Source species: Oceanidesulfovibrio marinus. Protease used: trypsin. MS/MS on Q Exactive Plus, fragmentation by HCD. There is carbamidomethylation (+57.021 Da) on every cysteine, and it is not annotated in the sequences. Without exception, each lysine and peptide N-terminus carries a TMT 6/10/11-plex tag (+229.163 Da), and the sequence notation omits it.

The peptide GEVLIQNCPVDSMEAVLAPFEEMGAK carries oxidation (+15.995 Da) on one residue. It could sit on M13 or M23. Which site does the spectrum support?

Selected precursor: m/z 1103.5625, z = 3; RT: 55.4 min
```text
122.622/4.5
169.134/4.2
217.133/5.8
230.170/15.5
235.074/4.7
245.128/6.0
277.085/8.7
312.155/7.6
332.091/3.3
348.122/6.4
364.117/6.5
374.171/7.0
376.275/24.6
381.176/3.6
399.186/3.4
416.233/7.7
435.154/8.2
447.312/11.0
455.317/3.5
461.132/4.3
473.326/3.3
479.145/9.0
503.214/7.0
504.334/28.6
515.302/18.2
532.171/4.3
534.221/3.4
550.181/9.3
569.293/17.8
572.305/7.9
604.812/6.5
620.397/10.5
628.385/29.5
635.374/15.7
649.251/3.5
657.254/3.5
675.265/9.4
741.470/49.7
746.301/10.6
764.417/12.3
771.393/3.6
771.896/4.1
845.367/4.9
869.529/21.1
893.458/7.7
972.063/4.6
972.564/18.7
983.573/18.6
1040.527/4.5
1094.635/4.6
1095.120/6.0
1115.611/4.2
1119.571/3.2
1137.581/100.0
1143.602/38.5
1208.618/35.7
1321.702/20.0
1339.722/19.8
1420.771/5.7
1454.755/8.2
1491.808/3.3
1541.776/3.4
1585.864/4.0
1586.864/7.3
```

So it is M13: GEVLIQNCPVDSM[Oxidation]EAVLAPFEEMGAK. The fragment evidence, y(8)++ at 569.293, y(8)+ at 1137.581 and y(9)+ at 1208.618, agrees with M13 but not with M23.

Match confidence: 99%
Matched peaks: 217.13 internal-PF-CO, 230.17 tag ion, 235.07 internal-SM[Oxidation], 245.13 internal-PF, 277.09 internal-M[Oxidation]E, 312.16 internal-PVD, 348.12 internal-M[Oxidation]EA, 364.12 internal-SM[Oxidation]E, 374.17 internal-PFE, 376.28 y(1)+, 399.19 internal-PVDS, 416.23 b(2)+, 435.15 internal-SM[Oxidation]EA, 447.31 y(2)+, 479.15 internal-DSM[Oxidation]E, 503.21 internal-PFEE, 504.33 y(3)+, 515.30 b(3)+, 569.29 y(8)++, 604.81 y(9)++, 628.39 b(4)+, 635.37 y(4)+, 675.27 internal-PVDSM[Oxidation]E, 741.47 b(5)+, 764.42 y(5)+, 869.53 b(6)+, 893.46 y(6)+, 983.57 b(7)+, 1040.53 y(7)+, 1115.61 a(8)+, 1119.57 y(8)-H2O+, 1137.58 y(8)+, 1143.60 b(8)+, 1208.62 y(9)+, 1321.70 y(10)+, 1339.72 b(10)+, 1420.77 y(11)+, 1454.76 b(11)+, 1491.81 y(12)+, 1541.78 b(12)+